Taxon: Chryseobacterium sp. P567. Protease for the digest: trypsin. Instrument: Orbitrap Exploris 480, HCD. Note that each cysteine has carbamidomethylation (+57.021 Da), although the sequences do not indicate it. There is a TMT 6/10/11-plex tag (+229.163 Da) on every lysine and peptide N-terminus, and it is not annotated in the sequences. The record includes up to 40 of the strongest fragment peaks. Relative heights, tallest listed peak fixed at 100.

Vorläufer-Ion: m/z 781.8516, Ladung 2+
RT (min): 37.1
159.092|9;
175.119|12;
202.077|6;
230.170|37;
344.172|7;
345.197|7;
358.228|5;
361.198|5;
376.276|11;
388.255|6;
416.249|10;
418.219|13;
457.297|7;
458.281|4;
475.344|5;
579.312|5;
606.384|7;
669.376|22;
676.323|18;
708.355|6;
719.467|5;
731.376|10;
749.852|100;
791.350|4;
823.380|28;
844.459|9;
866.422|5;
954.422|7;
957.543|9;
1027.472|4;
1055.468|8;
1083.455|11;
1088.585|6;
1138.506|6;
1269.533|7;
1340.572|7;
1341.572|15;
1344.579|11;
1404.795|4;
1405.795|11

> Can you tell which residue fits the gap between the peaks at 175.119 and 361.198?
The two peaks differ by 186.079; this matches tryptophan (W), residue mass 186.079.

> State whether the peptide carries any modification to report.
Yes, the peptide carries oxidation on M7.

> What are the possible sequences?
WYEDMTM(ox)WR
Confidence: very strong

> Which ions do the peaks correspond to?
parent-64^2+ (749.852) | cleaved tag (230.170) | b4 (823.380) | y5-64 (676.323) | y1 (175.119) | y8-64 (1083.455) | b1 (416.249) | W immonium (159.092) | b6 (1055.468) | b5 (954.422) | y2-17 (344.172) | a1 (388.255) | b7-64 (1138.506) | b3 (708.355) | y2 (361.198) | b2 (579.312) | y6-64 (791.350) | a6 (1027.472)

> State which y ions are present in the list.
y1 and y2.

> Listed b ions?
b1, b2, b3, b4, b5 and b6.

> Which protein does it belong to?
Pyruvate dehydrogenase E1 component subunit alpha (pdhA, A0A1Z3VZI6, Chryseobacterium indologenes), residues 12 to 20 (shared; other genes: 1).